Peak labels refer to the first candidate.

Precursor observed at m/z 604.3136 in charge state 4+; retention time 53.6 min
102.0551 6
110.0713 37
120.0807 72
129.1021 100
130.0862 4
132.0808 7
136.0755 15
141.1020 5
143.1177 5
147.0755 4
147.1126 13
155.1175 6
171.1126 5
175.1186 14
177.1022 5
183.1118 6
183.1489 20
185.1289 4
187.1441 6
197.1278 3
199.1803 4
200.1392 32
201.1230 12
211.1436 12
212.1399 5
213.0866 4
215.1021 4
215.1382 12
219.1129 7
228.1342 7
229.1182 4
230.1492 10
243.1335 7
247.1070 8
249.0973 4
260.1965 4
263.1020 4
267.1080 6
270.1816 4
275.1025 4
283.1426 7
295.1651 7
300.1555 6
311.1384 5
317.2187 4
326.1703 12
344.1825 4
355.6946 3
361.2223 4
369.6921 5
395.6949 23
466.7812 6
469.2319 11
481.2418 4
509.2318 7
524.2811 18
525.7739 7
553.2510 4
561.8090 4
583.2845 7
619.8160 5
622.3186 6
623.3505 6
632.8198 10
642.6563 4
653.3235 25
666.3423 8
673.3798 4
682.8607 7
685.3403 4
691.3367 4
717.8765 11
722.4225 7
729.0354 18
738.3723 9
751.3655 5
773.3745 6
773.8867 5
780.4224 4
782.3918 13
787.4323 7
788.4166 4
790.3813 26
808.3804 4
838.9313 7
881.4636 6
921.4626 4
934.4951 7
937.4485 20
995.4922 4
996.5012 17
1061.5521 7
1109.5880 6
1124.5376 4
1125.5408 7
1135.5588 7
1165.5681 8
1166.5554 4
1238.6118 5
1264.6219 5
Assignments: 102.0551 immonium E | 110.0713 immonium H | 120.0807 immonium F | 136.0755 immonium Y | 143.1177 GI-CO internal | 171.1126 GI internal | 175.1186 y1 | 201.1230 N[Deamidated]I-CO internal | 212.1399 b2-H2O | 215.1021 VN[Deamidated] internal | 215.1382 LE-CO internal | 229.1182 N[Deamidated]I internal | 230.1492 b2 | 243.1335 LE internal | 249.0973 EH-H2O internal | 267.1080 EH internal | 270.1816 GIV internal | 300.1555 LEG internal | 361.2223 y3 | 369.6921 b6^2 | 395.6949 y6^2 | 469.2319 y7^2 | 509.2318 LEEH internal | 524.2811 y4 | 525.7739 y8^2 | 583.2845 y9^2 | 632.8198 y10^2 | 653.3235 y5 | 682.8607 b12^2 | 685.3403 b17^3 | 691.3367 y17^3 | 717.8765 y12^2 | 729.0354 y18^3 | 738.3723 b6 | 773.3745 y13-H2O^2 | 773.8867 y13-NH3^2 | 782.3918 y13^2 | 790.3813 y6 | 838.9313 y14^2 | 881.4636 b15^2 | 937.4485 y7 | 1165.5681 y9 | 1264.6219 y10
First choice: TKLEEHLEGIVN[Deamidated]IFHQ[Deamidated]YSVR
Posterior probability: 98%
Modifications: deamidation on N12 and deamidation on Q16; Calculated monoisotopic mass: 2413.2278 Da; Precursor mass error: -1.0 ppm; Share of listed intensity explained: 51%; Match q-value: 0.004; Protein match: Protein S100-A12 (S100A12, P80511); Species: Homo sapiens; Precursor neutral mass: 2413.225 Da; Order taken from the database: T1-K2, E4-H6, G9-I10, S18-V19

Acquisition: The biological material was derived from Homo sapiens. Sample details: material: dental calculus; extract: EDTA demineralization, FASP tryptic digest. Enzymatic digestion was performed using trypsin. Tandem mass spectra were obtained on Q Exactive HF.